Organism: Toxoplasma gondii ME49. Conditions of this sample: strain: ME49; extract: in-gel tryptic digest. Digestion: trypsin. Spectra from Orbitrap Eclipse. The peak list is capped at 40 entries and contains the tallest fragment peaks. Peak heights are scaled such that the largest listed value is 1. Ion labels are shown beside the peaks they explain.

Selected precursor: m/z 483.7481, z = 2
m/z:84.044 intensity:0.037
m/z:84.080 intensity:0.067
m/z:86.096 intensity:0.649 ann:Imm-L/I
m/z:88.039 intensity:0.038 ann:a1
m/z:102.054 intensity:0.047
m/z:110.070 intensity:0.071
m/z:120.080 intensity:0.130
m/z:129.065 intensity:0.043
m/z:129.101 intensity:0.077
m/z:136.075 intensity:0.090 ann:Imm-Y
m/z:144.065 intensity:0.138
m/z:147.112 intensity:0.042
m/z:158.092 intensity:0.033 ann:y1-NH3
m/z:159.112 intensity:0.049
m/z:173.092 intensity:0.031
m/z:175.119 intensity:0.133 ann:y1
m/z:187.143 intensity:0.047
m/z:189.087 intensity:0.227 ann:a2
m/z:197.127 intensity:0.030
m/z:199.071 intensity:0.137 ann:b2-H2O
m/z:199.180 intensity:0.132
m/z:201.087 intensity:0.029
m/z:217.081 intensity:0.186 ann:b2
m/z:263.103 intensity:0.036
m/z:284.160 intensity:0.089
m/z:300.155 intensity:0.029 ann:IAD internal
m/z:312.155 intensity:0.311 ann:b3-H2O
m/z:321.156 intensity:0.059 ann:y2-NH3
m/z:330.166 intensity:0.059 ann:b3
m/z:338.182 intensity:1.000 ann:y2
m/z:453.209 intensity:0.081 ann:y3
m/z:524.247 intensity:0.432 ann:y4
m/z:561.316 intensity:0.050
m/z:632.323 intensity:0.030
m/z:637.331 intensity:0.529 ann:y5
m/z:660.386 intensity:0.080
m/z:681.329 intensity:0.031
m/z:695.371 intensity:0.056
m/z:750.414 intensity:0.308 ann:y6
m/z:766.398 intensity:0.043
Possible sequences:
1. DTLIADYR, probability 99%
Mods: none | Elemental formula: C42H67N11O15 | Mass error: -0.2 ppm | Share of listed intensity explained: 76% | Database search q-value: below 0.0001 | Source protein: DNA topoisomerase 2 (TGME49_312230, S8ERM4) | Residues: 1003-1010 | Organism: Toxoplasma gondii | Neutral mass: 965.482 Da